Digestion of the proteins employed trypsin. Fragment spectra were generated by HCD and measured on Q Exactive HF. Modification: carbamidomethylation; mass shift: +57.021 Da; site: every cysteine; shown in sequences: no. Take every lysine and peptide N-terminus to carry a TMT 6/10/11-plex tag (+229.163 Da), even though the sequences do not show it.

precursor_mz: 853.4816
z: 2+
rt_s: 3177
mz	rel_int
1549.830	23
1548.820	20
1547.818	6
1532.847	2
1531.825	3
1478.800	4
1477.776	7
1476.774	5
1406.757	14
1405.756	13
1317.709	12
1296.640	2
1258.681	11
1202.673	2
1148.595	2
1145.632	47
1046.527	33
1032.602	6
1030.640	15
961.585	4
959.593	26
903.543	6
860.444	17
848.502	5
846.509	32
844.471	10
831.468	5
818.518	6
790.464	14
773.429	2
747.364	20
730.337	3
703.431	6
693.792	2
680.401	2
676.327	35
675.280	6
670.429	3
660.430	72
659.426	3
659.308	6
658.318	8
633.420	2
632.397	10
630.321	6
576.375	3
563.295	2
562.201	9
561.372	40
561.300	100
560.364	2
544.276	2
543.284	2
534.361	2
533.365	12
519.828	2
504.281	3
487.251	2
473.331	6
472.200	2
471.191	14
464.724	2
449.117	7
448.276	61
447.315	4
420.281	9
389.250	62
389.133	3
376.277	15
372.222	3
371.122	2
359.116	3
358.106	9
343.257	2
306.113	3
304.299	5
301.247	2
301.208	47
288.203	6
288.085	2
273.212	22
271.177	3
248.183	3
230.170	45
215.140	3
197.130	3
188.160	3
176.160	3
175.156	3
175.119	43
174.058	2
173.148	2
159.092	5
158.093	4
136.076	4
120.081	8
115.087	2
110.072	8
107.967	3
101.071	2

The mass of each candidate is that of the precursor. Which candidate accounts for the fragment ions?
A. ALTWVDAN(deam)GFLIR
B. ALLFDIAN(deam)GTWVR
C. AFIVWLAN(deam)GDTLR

Answer: C
Totals of matched b and y ions: 5 for A, 5 for B and 19 for C.

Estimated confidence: 99%
Peak identities: 175.12 y(1)+, 288.20 y(2)+, 389.25 y(3)+, 504.28 y(4)+, 561.30 y(5)+, 676.33 y(6)+, 747.36 y(7)+, 860.44 y(8)+, 1046.53 y(9)+, 1258.68 y(11)+, 1405.76 y(12)+, 301.21 b(1)+, 448.28 b(2)+, 660.43 b(4)+, 846.51 b(5)+, 959.59 b(6)+, 1202.67 b(9)+, 1317.71 b(10)+, 1531.83 b(12)+, 158.09 y(1)-NH3+, 271.18 y(2)-NH3+, 372.22 y(3)-NH3+, 487.25 y(4)-NH3+, 543.28 y(5)-H2O+, 544.28 y(5)-NH3+, 658.32 y(6)-H2O+, 730.34 y(7)-NH3+, 273.21 a(1)+, 420.28 a(2)+, 533.37 a(3)+, 818.52 a(5)+, 844.47 p-H2O++, 197.13 internal TL-H2O, 215.14 internal TL, 288.09 internal N(deam)GD, 389.13 internal N(deam)GDT, 120.08 imm(F), 159.09 imm(W), 230.17 tag ion, 1406.76 y(12)+ iso1